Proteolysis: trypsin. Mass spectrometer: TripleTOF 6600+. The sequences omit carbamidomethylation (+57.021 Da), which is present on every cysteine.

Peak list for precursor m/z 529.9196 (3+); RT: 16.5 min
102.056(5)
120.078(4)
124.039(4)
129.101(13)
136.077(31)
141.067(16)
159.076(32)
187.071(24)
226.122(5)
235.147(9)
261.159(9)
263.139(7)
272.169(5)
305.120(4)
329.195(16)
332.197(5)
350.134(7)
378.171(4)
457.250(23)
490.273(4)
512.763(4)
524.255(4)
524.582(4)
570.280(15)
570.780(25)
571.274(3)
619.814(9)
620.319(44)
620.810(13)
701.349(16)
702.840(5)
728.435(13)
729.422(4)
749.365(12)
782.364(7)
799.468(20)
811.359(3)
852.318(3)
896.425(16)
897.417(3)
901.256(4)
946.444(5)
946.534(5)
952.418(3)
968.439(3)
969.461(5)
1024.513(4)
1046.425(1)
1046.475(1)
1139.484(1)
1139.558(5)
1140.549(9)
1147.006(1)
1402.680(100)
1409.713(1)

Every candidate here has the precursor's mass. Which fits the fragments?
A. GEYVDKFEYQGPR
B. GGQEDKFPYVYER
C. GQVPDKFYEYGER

A - GEYVDKFEYQGPR. The number of matched b and y ions is 15 for A, 0 for B and 2 for C.

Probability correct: 99%
Peak identities: 102.056 -> imm(E), 120.078 -> imm(F), 136.077 -> imm(Y), 159.076 -> a2+, 187.071 -> b2+, 235.147 -> YV-CO internal, 263.139 -> YV internal, 272.169 -> y2+, 329.195 -> y3+, 350.134 -> b3+, 457.250 -> y4+, 512.763 -> y8++, 570.280 -> y9++, 619.814 -> y10++, 620.319 -> y5+, 701.349 -> y11++, 749.365 -> y6+, 896.425 -> y7+, 968.439 -> b8+, 1024.513 -> y8+, 1139.558 -> y9+
Likely interfering peptide: IFAPNTVVAK [z=2] - 261.159 -> b2+, 332.197 -> b3+, 728.435 -> y7+, 799.468 -> y8+, 946.534 -> y9+